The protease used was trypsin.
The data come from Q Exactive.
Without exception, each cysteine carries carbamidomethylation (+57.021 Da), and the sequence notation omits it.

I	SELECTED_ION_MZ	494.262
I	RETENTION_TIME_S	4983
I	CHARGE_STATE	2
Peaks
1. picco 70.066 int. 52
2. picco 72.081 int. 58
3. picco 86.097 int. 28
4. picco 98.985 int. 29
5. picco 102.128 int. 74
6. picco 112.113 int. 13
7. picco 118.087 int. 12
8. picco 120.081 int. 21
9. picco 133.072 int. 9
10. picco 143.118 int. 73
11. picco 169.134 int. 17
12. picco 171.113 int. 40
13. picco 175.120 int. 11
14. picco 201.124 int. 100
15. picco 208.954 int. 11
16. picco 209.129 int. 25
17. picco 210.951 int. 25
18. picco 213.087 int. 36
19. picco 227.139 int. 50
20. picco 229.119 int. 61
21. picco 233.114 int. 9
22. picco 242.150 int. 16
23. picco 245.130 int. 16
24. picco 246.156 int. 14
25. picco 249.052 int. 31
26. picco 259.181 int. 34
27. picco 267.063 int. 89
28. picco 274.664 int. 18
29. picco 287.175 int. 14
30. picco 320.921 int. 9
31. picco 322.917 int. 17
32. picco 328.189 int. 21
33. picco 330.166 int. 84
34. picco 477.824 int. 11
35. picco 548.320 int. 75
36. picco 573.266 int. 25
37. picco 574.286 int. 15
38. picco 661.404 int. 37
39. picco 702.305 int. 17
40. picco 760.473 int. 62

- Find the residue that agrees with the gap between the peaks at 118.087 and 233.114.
  The residue mass of aspartate (D) is 115.027, which matches the gap of 115.027.

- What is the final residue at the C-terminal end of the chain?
  Valine [V].

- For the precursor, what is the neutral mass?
  986.509 Da. Working: subtract the proton mass 1.00728 from the m/z, then multiply by 2.

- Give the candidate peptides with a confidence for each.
  * AVAATPFPDV - 0.99

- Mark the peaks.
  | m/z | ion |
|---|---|
| 330.17 | y3 |
| 143.12 | a2 |
| 72.08 | V immonium |
| 70.07 | P immonium |
| 171.11 | b2 |
| 120.08 | F immonium |
| 242.15 | b3 |
| 574.29 | y5 |
| 118.09 | y1 |
| 233.11 | y2 |

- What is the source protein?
  Putative cytotoxin-like protein (A0A4D5RT89, Ixodes scapularis), residues 197 to 206.